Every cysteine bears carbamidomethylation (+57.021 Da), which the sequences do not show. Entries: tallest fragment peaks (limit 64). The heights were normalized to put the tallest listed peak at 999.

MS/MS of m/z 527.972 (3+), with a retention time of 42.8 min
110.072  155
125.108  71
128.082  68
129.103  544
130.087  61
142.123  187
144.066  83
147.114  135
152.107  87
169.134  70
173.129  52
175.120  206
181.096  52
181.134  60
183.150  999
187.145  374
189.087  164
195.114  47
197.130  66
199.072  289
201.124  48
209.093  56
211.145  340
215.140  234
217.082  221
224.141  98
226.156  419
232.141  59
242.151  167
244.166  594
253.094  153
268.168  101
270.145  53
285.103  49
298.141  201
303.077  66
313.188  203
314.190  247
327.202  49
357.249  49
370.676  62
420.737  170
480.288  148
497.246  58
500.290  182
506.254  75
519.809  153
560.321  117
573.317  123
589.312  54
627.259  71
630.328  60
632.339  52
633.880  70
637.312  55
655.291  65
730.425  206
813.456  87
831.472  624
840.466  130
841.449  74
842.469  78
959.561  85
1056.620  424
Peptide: DTVPIPKTGLSQLGR (confidence 0.99)
Modified residues: none
Theoretical neutral mass: 1580.8886 Da
Explained intensity: 30%
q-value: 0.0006
Protein: Phosphoenolpyruvate carboxykinase, cytosolic [GTP] (PCK1, P35558)
Location: 101-115
Observed mass: 1580.894 Da
Order taken from the database: D1-T2, P4-I5, G9-L10, S11-L13
Assignments:
175.12: y1+
189.09: a2+
199.07: b2-H2O+
217.08: b2+
232.14: y2+
298.14: b3-H2O+
327.20: internal-PKT
480.29: y9++
519.81: y10-H2O++
560.32: y5+
633.88: y12++
730.43: y7+
813.46: y8-H2O+
831.47: y8+
959.56: y9+
1056.62: y10+

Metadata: Sample: Homo sapiens. The proteins were cleaved with trypsin. Fragmentation by HCD; spectra measured on Q Exactive.